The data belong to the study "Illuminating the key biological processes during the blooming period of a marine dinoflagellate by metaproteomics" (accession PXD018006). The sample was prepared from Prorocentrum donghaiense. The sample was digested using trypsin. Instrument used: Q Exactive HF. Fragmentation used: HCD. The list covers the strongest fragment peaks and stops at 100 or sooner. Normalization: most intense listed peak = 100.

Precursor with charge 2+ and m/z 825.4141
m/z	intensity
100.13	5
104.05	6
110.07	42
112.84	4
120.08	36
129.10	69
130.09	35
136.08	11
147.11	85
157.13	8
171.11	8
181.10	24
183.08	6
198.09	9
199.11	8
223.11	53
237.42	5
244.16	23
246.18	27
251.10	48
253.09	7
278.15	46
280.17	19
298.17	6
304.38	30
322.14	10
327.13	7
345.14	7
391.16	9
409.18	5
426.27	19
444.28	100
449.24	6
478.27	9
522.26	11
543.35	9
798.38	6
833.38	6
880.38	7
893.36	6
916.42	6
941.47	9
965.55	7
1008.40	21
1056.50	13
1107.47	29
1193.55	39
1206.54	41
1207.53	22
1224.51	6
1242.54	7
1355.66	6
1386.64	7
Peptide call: SYASFEHADVVPTVK
Assignment confidence: 99%
Mods: none | Monoisotopic mass: 1648.8097 Da | Precursor mass error: +2.4 ppm | Intensity explained: 69%
Matched peaks: 110.07 -> Imm-H | 120.08 -> Imm-F | 129.10 -> y(1)-H2O | 130.09 -> y(1)-NH3 | 136.08 -> Imm-Y | 147.11 -> y(1) | 171.11 -> int PT-CO | 181.10 -> int PT-H2O | 199.11 -> int PT | 223.11 -> a(2) | 246.18 -> y(2) | 251.10 -> b(2) | 280.17 -> int VPT-H2O | 298.17 -> int VPT | 322.14 -> b(3) | 391.16 -> b(4)-H2O | 426.27 -> y(4)-H2O | 444.28 -> y(4) | 543.35 -> y(5) | 965.55 -> y(9) | 1008.40 -> b(9) | 1107.47 -> b(10) | 1206.54 -> b(11) | 1386.64 -> b(13)-H2O